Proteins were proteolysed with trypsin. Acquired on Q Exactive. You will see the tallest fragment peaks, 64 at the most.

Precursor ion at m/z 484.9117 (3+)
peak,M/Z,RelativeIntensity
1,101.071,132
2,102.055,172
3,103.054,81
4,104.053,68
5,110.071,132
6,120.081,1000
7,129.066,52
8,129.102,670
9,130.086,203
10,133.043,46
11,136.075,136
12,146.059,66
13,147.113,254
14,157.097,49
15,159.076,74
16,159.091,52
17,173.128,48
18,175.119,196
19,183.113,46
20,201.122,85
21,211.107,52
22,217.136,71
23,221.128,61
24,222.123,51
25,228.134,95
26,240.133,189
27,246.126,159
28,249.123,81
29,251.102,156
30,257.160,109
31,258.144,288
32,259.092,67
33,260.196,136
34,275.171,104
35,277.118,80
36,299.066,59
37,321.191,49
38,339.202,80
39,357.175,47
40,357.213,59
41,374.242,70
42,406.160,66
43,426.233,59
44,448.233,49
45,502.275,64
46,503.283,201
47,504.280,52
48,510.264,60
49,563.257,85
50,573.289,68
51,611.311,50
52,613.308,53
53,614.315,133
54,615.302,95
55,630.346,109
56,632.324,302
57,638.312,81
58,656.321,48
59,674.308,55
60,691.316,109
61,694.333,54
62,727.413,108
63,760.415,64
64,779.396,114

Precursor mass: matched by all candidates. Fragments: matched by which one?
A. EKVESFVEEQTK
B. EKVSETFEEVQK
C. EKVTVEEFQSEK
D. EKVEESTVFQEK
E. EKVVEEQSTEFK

B fits best. Tally of matched b and y ions: 4 for A, 9 for B, 5 for C, 4 for D and 4 for E.

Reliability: confident, 99%
Fragment annotation: 101.07 = imm. Q, 102.06 = a1, 120.08 = imm. F, 129.10 = y1-H2O, 130.09 = y1-NH3, 147.11 = y1, 221.13 = internal-TF-CO, 228.13 = internal-VQ, 240.13 = b2-H2O, 249.12 = internal-TF, 257.16 = y2-H2O, 258.14 = b2, 259.09 = internal-EE, 275.17 = y2, 277.12 = internal-FE, 339.20 = b3-H2O, 357.18 = internal-EVQ, 357.21 = b3, 374.24 = y3, 406.16 = internal-FEE, 426.23 = b4-H2O, 503.28 = y4, 573.29 = b5, 614.32 = y5-H2O, 615.30 = y5-NH3, 632.32 = y5, 656.32 = b6-H2O, 779.40 = y6